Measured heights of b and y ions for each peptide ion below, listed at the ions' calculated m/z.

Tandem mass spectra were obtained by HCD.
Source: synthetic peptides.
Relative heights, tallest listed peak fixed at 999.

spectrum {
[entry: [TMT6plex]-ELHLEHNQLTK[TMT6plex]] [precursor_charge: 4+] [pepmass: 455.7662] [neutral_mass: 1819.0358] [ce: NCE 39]
ProductMz, Rel. Int., Annotation
239.165, 30, y2 2+
305.182, 350, b3 2+
330.185, 80, b6 3+
359.213, 370, b1
361.724, 100, b4 2+
368.200, 430, b7 3+
376.276, 649, y1
410.886, 70, b8 3+
426.245, 200, b5 2+
472.297, 360, b2
477.323, 999, y2
485.288, 10, y6 2+
494.774, 320, b6 2+
551.796, 230, b7 2+
590.407, 160, y3
609.356, 230, b3
615.825, 50, b8 2+
718.466, 20, y4
722.440, 100, b4
851.482, 210, b5
}

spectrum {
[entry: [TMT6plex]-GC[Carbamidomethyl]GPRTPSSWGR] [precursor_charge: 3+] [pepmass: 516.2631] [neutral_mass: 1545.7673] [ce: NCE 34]
ProductMz, Rel. Int., Annotation
175.119, 599, y1
232.140, 70, y2
287.192, 40, b1
345.172, 380, y6 2+
379.202, 679, b5 2+
395.696, 80, y7 2+
418.220, 100, y3
429.726, 250, b6 2+
447.222, 200, b2
504.244, 689, b3
505.252, 430, y4
521.769, 220, b8 2+
522.273, 190, y9 2+
550.783, 100, y10 2+
565.285, 759, b9 2+
592.284, 230, y5
630.799, 60, y11 2+
658.324, 470, b10 2+
686.835, 639, b11 2+
689.337, 999, y6
790.384, 320, y7
1129.562, 30, b9
}

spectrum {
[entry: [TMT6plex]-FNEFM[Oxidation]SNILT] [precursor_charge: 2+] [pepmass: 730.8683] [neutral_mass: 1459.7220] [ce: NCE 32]
ProductMz, Rel. Int., Annotation
120.066, 40, y1
233.150, 253, y2
491.282, 93, b2
620.324, 599, b3
767.393, 999, b4
914.428, 466, b5
1001.460, 133, b6
1115.503, 626, b7
1228.587, 147, b8
}

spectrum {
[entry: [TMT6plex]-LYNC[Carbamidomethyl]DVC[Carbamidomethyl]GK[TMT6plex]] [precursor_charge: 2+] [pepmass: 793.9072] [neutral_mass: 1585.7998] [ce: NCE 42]
ProductMz, Rel. Int., Annotation
343.254, 999, b1
376.276, 260, y1
433.297, 450, y2
506.318, 350, b2
593.328, 559, y3
620.361, 200, b3
692.396, 360, y4
780.391, 50, b4
807.423, 120, y5
895.418, 679, b5
967.454, 90, y6
994.487, 70, b6
1081.497, 70, y7
1154.517, 40, b7
1211.539, 20, b8
1244.560, 70, y8
}

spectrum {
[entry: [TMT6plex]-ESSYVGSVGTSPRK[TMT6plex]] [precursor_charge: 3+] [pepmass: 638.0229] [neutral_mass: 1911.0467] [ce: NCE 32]
ProductMz, Rel. Int., Annotation
315.218, 100, y3 2+
359.213, 430, b1
376.276, 250, y1
437.769, 80, y6 2+
446.245, 150, b2
530.819, 70, y8 2+
533.277, 250, b3
559.330, 270, y9 2+
608.864, 170, y10 2+
690.396, 310, y11 2+
696.340, 500, b4
733.912, 310, y12 2+
768.896, 100, b13 2+
777.428, 999, y13 2+
795.409, 200, b5
852.430, 220, b6
874.531, 190, y6
939.462, 410, b7
1038.531, 130, b8
1095.552, 180, b9
1117.653, 270, y9
1196.600, 90, b10
1283.632, 80, b11
}

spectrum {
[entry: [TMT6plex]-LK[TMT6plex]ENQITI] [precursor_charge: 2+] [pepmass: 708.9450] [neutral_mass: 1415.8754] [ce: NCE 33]
ProductMz, Rel. Int., Annotation
233.150, 70, y2
343.254, 40, b1
472.302, 100, b4 2+
536.332, 949, b5 2+
592.874, 999, b6 2+
643.398, 609, b7 2+
829.555, 10, b3
943.598, 20, b4
1071.656, 40, b5
1074.636, 30, y7
1184.740, 20, b6
}

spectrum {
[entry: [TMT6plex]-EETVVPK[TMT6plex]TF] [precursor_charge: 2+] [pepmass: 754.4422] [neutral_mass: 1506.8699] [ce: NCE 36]
ProductMz, Rel. Int., Annotation
359.213, 130, b1
488.255, 170, b2
589.303, 270, b3
621.379, 150, b7 2+
624.392, 30, y3
671.903, 80, b8 2+
688.371, 539, b4
721.445, 999, y4
787.440, 649, b5
820.513, 180, y5
919.581, 50, y6
1020.629, 70, y7
1149.672, 60, y8
}

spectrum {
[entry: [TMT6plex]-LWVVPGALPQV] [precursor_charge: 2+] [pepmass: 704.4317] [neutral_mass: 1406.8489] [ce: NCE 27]
ProductMz, Rel. Int., Annotation
246.145, 40, y2
343.198, 999, y3
456.282, 40, y4
529.334, 30, b2
628.402, 100, b3
681.393, 60, y7
727.470, 480, b4
881.545, 30, b6
952.582, 250, b7
1065.666, 729, b8
}

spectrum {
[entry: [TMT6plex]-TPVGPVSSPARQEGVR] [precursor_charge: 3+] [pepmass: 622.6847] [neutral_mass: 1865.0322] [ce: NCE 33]
ProductMz, Rel. Int., Annotation
175.119, 420, y1
274.187, 10, y2
331.218, 999, b1
456.754, 60, y8 2+
460.251, 30, y4
500.270, 40, y9 2+
527.339, 140, b3
543.786, 20, y10 2+
584.361, 380, b4
639.872, 60, b11 2+
641.847, 50, y12 2+
670.357, 90, y13 2+
703.901, 20, b12 2+
719.892, 20, y14 2+
768.423, 999, b13 2+
780.482, 40, b6
796.933, 80, b14 2+
846.468, 180, b15 2+
867.514, 20, b7
954.546, 30, b8
}

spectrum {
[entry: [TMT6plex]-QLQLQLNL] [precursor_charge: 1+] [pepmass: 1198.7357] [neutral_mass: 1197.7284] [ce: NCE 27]
ProductMz, Rel. Int., Annotation
358.229, 250, b1
359.229, 10, y3
471.313, 290, b2
487.287, 20, y4
599.371, 699, b3
712.456, 689, b4
728.430, 20, y6
840.514, 999, b5
841.514, 50, y7
953.598, 829, b6
1067.641, 490, b7
}